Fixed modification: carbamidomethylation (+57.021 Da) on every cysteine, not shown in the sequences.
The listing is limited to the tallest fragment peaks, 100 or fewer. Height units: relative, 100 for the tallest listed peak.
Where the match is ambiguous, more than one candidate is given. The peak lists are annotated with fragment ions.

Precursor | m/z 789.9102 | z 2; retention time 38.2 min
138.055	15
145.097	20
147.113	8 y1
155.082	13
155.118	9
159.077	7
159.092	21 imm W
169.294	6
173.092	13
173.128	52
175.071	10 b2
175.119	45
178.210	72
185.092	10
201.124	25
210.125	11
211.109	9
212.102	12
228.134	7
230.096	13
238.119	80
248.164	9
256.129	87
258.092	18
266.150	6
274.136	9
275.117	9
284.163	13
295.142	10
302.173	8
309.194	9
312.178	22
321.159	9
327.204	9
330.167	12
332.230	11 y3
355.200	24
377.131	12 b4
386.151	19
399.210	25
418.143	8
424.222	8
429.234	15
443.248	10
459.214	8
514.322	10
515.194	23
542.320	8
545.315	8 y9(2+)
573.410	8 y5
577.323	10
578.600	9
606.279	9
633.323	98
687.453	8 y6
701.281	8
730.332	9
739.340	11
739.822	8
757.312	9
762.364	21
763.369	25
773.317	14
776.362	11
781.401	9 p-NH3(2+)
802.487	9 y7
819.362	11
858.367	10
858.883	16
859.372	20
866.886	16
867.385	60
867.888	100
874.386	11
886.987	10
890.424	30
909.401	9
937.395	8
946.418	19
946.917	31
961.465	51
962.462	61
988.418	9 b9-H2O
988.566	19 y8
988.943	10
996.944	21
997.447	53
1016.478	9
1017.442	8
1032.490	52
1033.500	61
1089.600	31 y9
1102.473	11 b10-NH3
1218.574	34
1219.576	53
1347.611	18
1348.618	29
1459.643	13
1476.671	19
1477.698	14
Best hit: SSSDLTWDNLKGKK - very likely
PTMs: none | Theoretical neutral mass: 1577.8049 Da | Precursor error: +0.6 ppm | Share of listed intensity explained: 8% | Order not fixed by the main ion series: S3-D4, L10-K11, G12-K13
Likely interfering peptide: ATTVTGTPCQEWAAQEPHSHR/3 at m/z 788.70, with b2 173.092, y1 175.119, y2 312.178, y3 399.210, y5 633.323, y6 762.364, y7 890.424, y8 961.465, y10 1218.574

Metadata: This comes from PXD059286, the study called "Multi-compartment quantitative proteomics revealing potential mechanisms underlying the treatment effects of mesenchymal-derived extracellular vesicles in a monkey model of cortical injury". Sample: Macaca mulatta. Sample conditions: material: depleted plasma; health: cortical injury of primary motor cortex; time: 14 days after injury (before second infusion). Digested with trypsin. How were the spectra acquired? On Orbitrap Fusion Lumos, using HCD.